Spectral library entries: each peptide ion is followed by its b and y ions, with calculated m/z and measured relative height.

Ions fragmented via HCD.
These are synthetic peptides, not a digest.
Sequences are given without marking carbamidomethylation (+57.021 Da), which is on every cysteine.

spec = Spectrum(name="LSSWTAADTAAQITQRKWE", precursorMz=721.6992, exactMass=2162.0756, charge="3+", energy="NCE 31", mz_values=np.array([148.060, 201.123, 334.140, 462.235, 474.235, 544.796, 580.315, 615.833, 618.336, 666.357, 723.870, 746.394, 759.389, 794.908, 845.431, 847.442, 938.471, 960.526, 981.987, 1008.518, 1025.503, 1088.585, 1159.622, 1230.659, 1331.707, 1446.734, 1517.771]), intensity_values=np.array([150, 230, 70, 30, 20, 20, 50, 50, 50, 190, 180, 60, 460, 590, 1000, 230, 220, 140, 270, 40, 270, 140, 130, 80, 40, 40, 30]), label=["y1", "b2", "y2", "y3", "b4", "y8++", "y9++", "y10++", "y4", "y11++", "y12++", "y5", "y13++", "y14++", "y15++", "y6", "y16++", "y7", "y17++", "b18++", "y18++", "y8", "y9", "y10", "y11", "y12", "y13"])

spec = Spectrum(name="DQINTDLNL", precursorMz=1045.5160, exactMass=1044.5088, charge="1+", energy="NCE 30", mz_values=np.array([244.093, 246.145, 357.177, 471.220, 572.267, 687.294, 800.378]), intensity_values=np.array([200, 90, 1000, 70, 60, 50, 100]), label=["b2", "y2", "b3", "b4", "b5", "b6", "b7"])

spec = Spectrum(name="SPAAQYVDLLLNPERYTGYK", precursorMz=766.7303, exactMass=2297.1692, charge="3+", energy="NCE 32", mz_values=np.array([147.113, 185.092, 256.129, 310.176, 327.166, 367.198, 455.225, 468.245, 507.256, 564.278, 618.288, 620.820, 631.309, 677.362, 733.904, 787.410, 791.417, 832.384, 840.951, 922.483, 945.468, 986.512, 1013.505, 1022.031, 1057.549, 1058.552, 1106.076, 1127.548, 1240.632, 1353.716, 1581.827]), intensity_values=np.array([200, 740, 1000, 110, 440, 160, 190, 100, 100, 70, 100, 130, 60, 100, 280, 90, 290, 130, 560, 710, 110, 570, 670, 600, 460, 460, 20, 410, 220, 90, 60]), label=["y1", "b2", "b3", "y2", "b4", "y3", "b5", "y4", "y8++", "y9++", "b6", "y10++", "y5", "y11++", "y12++", "y6", "y13++", "b8", "y14++", "y15++", "b9", "y16++", "y8", "y17++", "y18++", "b10", "y19++", "y9", "y10", "y11", "y13"])